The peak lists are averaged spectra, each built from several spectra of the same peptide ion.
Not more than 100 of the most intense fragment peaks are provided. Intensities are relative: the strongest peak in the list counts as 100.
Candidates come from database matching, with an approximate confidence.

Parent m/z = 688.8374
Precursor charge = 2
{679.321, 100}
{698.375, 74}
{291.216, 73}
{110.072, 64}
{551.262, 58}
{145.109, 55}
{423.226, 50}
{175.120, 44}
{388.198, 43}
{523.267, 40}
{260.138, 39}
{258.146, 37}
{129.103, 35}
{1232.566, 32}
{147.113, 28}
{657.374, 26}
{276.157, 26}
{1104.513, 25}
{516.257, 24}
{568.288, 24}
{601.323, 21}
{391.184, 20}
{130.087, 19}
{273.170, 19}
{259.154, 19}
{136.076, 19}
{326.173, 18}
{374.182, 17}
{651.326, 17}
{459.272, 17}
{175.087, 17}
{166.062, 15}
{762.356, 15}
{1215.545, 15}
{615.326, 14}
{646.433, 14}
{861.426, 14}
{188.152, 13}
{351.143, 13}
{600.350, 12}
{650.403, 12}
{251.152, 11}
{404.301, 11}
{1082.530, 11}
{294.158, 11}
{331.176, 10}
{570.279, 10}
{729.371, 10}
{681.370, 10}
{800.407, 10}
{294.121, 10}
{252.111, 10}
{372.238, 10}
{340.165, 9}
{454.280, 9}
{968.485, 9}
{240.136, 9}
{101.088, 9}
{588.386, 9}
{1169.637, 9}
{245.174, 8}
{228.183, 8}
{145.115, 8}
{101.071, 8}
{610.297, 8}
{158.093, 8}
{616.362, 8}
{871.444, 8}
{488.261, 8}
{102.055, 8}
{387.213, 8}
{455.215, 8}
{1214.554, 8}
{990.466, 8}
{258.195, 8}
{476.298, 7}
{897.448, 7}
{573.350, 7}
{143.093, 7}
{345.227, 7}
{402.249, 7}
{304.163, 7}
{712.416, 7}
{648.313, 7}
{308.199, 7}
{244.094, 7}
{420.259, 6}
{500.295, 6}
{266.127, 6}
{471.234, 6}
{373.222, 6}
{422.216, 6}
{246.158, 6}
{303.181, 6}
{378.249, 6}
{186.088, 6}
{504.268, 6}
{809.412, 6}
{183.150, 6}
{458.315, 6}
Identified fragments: 175.12 is y1 +R | 304.16 is y2 +E | 648.31 is y5 +AAW[+15.9949] | 762.36 is y6 +N | 861.43 is y7 +V | 990.47 is y8 +E | 1104.51 is y9 +N | 273.17 is b1 +[+144.1021]-Q | 387.21 is b2 +N | 516.26 is b3 +E | 615.33 is b4 +V | 729.37 is b5 +N | 800.41 is b6 +A | 871.44 is b7 +A | 158.09 is y1-NH3 | 422.22 is y7-H2O^2 | 245.17 is a1 | 488.26 is a3 | 101.07 is immonium Q | 102.06 is immonium E | 145.11 is intact tag
Proposed peptides:
* [+144.1021]-QNEVNAAW[+15.9949]ER	0.90
Elemental formula: C55[13C]3H89N18[15N]O20; Intensity explained: 18%; Cleavages seen: 9 of 9; Order taken from the database: none

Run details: The sample was obtained from Plasmodium falciparum. Fragmentation technique: HCD.